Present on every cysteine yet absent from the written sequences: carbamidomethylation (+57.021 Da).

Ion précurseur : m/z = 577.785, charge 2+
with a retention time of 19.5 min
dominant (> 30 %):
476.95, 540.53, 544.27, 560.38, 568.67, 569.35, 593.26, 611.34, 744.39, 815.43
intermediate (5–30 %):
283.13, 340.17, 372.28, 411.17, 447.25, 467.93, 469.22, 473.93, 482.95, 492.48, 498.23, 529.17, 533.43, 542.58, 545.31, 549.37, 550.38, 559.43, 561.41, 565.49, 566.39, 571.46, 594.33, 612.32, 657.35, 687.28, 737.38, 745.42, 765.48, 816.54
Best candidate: AMHASLPGKADG
Certainty: confident
Mods: none
Molecular formula: C48H79N15O16S
Intensity explained: 65%
Cleavages seen: 8 of 11
Peak labels: 340.17 [b3], 411.17 [b4], 447.25 [y5], 476.95 [y10^2], 498.23 [b5], 540.53 [b11^2], 544.27 [y6], 545.31 [y6 iso1], 568.67 [prec-H2O^2], 593.26 [b6-H2O], 594.33 [b6-H2O iso1], 611.34 [b6], 612.32 [b6 iso1], 657.35 [y7], 737.38 [a8], 744.39 [y8], 745.42 [y8 iso1], 765.48 [b8], 815.43 [y9], 816.54 [y9 iso1]

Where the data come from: Synthetic tryptic peptides representing human proteins were made in pools of about 1,000 peptides and measured by LC-MS/MS. Runs differ by peptide pool and by fragmentation method (HCD, CID, ETD, EThCD), to build a spectral library for deep-learning spectrum prediction. Sample details: run type: standard; material: synthetic tryptic peptide pool. Instrument: Orbitrap Fusion ETD, CID. Expect fragment mass errors of up to 0.5 m/z. These are synthetic peptides, not a digest.